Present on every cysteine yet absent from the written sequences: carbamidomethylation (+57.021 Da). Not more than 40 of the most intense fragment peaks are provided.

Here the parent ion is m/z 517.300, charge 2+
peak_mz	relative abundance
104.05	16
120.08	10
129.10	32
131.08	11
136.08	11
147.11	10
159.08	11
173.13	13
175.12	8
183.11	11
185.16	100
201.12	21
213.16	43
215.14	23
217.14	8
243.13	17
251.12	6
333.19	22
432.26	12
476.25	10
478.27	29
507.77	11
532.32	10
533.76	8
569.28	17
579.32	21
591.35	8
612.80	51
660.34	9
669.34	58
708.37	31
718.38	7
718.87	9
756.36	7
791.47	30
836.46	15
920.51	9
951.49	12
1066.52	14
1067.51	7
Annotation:
y1-H2O+: 129.10
immonium Y: 136.08
y1+: 147.11
a2+: 215.14
b2+: 243.13
y4+: 478.27
y5+: 591.35
y7+: 791.47
y8+: 920.51
Assignment: IETVLPAYK
Chance of being right: 99%
Mods: none; Formula: C49H80N10O14; Monoisotopic mass: 1032.5855 Da; Neutral mass: 1032.585 Da
Likely co-fragmented peptide: LVLSADDKEFVGTR, 3+, precursor 517.28. Ions: y1+ 175.12, b2+ 213.16, y3+ 333.19, y4+ 432.26, y5+ 579.32, y6+ 708.37, y7+ 836.46, y8+ 951.49, y9+ 1066.52

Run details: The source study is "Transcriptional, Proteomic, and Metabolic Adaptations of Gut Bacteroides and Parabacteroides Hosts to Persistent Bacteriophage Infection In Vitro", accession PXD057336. Protein cleavage by trypsin. Spectra were acquired by HCD fragmentation; the instrument was Orbitrap Exploris 480.